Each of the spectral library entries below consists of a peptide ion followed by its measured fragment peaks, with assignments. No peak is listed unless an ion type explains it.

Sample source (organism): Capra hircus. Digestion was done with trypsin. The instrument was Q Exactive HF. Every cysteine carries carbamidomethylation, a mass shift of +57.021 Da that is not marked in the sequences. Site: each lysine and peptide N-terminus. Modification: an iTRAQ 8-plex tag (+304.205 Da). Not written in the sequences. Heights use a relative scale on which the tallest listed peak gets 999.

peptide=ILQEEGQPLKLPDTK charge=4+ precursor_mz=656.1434
<pre>
101.0708|287 Imm-Q
102.0548|360 Imm-E
305.2095|364 intact tag
390.2974|92 a1
418.2930|999 b1
451.3155|152 y1
503.3877|69 a2
531.3769|447 b2
552.3605|290 y2
631.4393|61 a3
659.4326|308 b3
667.3900|86 y3
760.4797|211 y8++
764.4396|444 y4
788.4722|227 b4
877.5261|81 y5
974.5529|67 b6
1102.5995|67 b7
</pre>
Chance of being right: 99%

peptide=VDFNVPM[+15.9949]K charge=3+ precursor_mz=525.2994
<pre>
305.2080|208 intact tag
316.2060|207 y3-CH4SO++
348.2052|371 y3++
376.2807|71 a1
404.2770|430 b1
451.3149|355 y1
519.3044|999 b2
534.3525|300 y2-CH4SO
598.3521|137 y2
631.4033|441 y3-CH4SO
638.3771|103 a3
666.3729|314 b3
695.4020|179 y3
752.4180|124 a4
780.4149|645 b4
</pre>
Chance of being right: 99%

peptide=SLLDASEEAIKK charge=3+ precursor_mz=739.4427
<pre>
102.0550|311 Imm-E
392.2403|751 b1
451.3138|893 y1
477.3285|192 a2
487.3123|197 b2-H2O
505.3249|565 b2
618.4093|416 b3
733.4366|999 b4
804.4735|335 b5
873.4924|222 b6-H2O
883.6215|198 y2
891.5037|182 b6
1020.5491|230 b7
1149.5913|296 b8
1179.7408|99 y5-NH3
1220.6257|308 b9
1333.7147|142 b10
</pre>
Chance of being right: 99%

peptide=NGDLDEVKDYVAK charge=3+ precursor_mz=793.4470
<pre>
102.0551|167 Imm-E
136.0758|329 Imm-Y
305.2087|413 intact tag
419.2518|715 b1
451.3148|709 y1
476.2728|201 b2
522.3516|730 y2
574.2718|155 b3-NH3
591.3003|999 b3
621.4207|250 y3
676.3845|113 a4
704.3817|293 b4
776.4404|89 DEVK internal
784.4844|289 y4
797.9250|368 b9++
801.3969|80 b5-H2O
802.3916|129 b5-NH3
819.4105|885 b5
899.5099|282 y5
920.4625|176 a6
948.4528|607 b6
1019.5289|85 a7
1047.5215|366 b7
</pre>
Chance of being right: 99%

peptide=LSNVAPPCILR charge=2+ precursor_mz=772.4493
<pre>
175.1191|458 y1
258.0920|86 PC internal
355.1407|182 PPC internal
371.1764|90 PCI internal
390.2998|193 a1
418.2927|853 b1
487.3124|103 b2-H2O
505.3247|108 b2
619.3668|395 b3
658.3709|115 y5
690.4379|121 a4
718.4349|280 b4
738.3957|703 y6-NH3
755.4232|801 y6
789.4725|351 b5
826.4624|373 y7
925.5248|135 y8
1039.5680|224 y9
1126.6044|880 y10
1239.6869|999 b9-NH3
</pre>
Chance of being right: 99%

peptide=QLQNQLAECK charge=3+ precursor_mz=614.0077
<pre>
101.0710|379 Imm-Q
102.0554|138 Imm-E
305.2083|549 intact tag
433.2662|999 b1
451.3152|739 y1
546.3501|363 b2
611.3413|257 y2
646.4170|139 a3
674.4110|337 b3
788.4509|241 b4
811.4257|158 y4
916.5087|249 b5
</pre>
Chance of being right: 99%